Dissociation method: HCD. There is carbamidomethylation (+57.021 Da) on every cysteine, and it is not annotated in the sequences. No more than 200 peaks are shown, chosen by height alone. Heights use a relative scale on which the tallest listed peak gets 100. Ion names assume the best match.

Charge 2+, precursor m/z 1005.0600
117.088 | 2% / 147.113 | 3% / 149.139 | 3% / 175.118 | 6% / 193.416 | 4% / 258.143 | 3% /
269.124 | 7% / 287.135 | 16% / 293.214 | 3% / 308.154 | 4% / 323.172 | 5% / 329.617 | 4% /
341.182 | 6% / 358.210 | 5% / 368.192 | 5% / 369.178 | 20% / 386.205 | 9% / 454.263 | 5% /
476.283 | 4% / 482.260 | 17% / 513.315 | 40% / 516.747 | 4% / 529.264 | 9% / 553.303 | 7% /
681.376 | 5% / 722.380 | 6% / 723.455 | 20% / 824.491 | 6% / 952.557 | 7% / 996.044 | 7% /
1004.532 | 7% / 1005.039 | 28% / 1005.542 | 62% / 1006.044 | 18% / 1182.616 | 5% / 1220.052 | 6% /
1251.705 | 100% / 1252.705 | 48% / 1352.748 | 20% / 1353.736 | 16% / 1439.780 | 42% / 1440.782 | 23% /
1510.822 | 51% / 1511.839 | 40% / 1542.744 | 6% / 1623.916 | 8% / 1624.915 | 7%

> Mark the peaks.
175.118	y1
513.315	y4
723.455	y6
824.491	y7
952.557	y8
1251.705	y11
1352.748	y12
1439.780	y13
1510.822	y14
1623.916	y15
287.135	b3
386.205	b4
269.124	b3-H2O
368.192	b4-H2O
369.178	b4-NH3
482.260	b5-NH3
553.303	b6-NH3
358.210	a4
996.044	parent-H2O^2+
258.143	internal GTV
529.264	internal PTTQT
1252.705	y11 isotope
1440.782	y13 isotope
1624.915	y15 isotope

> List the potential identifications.
QGTVIASTPTTQTPIPLQR (almost certain)

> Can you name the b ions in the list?
b3 and b4.

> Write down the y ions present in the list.
y1, y4, y6, y7, y8, y11, y12, y13, y14 and y15.

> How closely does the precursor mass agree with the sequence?
Referenced to the computed m/z of 1005.0549, the error is +5.0 ppm.

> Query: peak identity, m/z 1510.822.
m/z 1510.822 is y14: the last 14 residues (ASTPTTQTPIPLQR), charge 1+.